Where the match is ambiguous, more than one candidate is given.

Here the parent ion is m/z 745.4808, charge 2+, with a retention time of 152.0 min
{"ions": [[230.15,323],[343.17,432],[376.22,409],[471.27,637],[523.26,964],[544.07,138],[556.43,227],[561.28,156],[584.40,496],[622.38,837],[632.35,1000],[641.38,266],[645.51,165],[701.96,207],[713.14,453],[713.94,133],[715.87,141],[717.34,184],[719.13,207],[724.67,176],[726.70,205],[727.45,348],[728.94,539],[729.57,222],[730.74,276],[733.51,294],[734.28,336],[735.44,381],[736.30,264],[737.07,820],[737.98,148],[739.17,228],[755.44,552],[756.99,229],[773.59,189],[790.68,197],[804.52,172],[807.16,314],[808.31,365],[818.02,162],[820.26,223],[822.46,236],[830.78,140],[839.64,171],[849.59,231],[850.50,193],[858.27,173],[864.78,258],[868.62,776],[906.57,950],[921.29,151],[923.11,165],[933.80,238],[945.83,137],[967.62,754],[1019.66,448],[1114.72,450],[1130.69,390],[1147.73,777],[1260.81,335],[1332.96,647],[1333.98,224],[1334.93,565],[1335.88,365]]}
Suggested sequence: [+229.1629]-LQLGNIVFK[+229.1629]
How sure: 99%
Monoisotopic mass: 1488.9434 Da; Precursor mass error: +2.5 ppm; Share of listed intensity explained: 42%; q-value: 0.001; Observed mass: 1488.947 Da; Cleavage: one end was not made by the enzyme
Annotated peaks: 343.17 b1, 376.22 y1, 471.27 b2, 523.26 y2, 556.43 a3, 584.40 b3, 622.38 y3, 641.38 b4, 735.44 y4, 755.44 b5, 849.59 y5, 868.62 b6, 906.57 y6, 967.62 b7, 1019.66 y7, 1114.72 b8, 1147.73 y8

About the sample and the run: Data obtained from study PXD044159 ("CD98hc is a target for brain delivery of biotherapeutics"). The origin of the sample is Homo sapiens. The protease used was trypsin. Spectra from Orbitrap Fusion, fragmentation method CID. MS2 resolution: low (0.5 m/z tolerance).